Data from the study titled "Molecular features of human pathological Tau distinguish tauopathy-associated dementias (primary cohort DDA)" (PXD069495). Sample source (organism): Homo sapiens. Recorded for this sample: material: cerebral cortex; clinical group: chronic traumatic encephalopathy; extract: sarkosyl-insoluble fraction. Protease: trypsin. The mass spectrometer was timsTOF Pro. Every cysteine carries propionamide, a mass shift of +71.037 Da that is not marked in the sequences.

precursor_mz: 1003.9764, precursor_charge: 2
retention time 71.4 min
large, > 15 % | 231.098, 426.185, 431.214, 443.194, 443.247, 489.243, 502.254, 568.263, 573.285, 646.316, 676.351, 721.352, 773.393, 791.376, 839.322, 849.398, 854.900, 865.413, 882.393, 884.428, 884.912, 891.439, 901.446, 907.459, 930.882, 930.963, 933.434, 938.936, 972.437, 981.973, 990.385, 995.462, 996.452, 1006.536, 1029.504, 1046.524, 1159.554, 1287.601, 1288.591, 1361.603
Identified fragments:
b4	502.254
b5	573.285
y7	773.393
y8	901.446
y4	489.243
p-NH3++	995.462
b7	849.398
y11	1287.601
y9	1029.504
b3	431.214
y8-NH3	884.428
Call: MLWAAFEEQQGNINEAR
Probability: 0.99
Theoretical neutral mass: 2005.9316 Da | Precursor mass error: +3.3 ppm | Share of listed intensity explained: 40% | Cleavages seen: 9 of 16 | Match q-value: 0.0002 | Protein: Pre-mRNA-processing factor 39 (PRPF39, Q86UA1) | Position in protein: 425-441 | Measured neutral mass: 2005.938 Da | Specificity: one end was not made by the enzyme